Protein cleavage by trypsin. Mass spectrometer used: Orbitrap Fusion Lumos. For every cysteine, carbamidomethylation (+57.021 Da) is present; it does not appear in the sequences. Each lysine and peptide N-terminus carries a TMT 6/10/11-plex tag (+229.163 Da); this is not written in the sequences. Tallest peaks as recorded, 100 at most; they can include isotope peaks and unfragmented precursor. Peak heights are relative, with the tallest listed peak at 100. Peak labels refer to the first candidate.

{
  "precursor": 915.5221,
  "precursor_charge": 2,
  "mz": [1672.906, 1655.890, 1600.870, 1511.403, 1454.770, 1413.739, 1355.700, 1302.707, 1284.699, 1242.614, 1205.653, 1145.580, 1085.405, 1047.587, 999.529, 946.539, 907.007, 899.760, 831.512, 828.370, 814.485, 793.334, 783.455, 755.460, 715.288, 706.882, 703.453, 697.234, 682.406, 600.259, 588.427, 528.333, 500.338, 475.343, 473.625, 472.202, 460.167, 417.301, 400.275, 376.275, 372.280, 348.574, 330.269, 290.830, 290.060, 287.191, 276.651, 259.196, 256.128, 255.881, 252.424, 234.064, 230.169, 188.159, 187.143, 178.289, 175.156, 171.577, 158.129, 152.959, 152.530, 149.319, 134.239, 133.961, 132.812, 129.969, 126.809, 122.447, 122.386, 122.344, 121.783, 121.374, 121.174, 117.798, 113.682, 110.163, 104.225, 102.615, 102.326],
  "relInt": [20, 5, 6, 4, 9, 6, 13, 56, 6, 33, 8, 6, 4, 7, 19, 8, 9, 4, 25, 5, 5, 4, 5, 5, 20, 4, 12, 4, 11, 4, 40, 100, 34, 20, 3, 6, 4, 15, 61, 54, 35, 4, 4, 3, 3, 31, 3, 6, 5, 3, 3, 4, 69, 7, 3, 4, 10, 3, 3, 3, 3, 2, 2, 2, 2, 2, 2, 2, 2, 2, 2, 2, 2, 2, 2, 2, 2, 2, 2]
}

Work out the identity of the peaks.
528.333 b3, 230.169 cleaved tag, 400.275 b2, 1302.707 y10, 376.275 y1, 588.427 y3, 372.280 a2, 500.338 a3, 1242.614 b10, 287.191 b1, 831.512 y5, 475.343 y2, 999.529 b8, 1355.700 b11, 703.453 y4, 682.406 b5, 907.007 p-NH3++, 1454.770 b12, 1205.653 y9, 946.539 y6, 1047.587 y7, 472.202 DQDL internal, 1413.739 y11-NH3, 1284.699 y10-H2O, 259.196 a1, 783.455 b6, 755.460 a6, 814.485 y5-NH3, 256.128 PGT internal, 706.882 y11-H2O++, 600.259 PGTTDQ internal, 460.167 TDQD internal

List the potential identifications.
GLQPGTTDQDLVK
Match confidence: near certain
Runners-up: none

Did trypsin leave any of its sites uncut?
There are none.

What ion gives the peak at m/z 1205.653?
The m/z 1205.653 peak is y9, meaning the last 9 residues (GTTDQDLVK), charge 1+.

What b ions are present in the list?
b1, b2, b3, b5, b6, b8, b10, b11 and b12.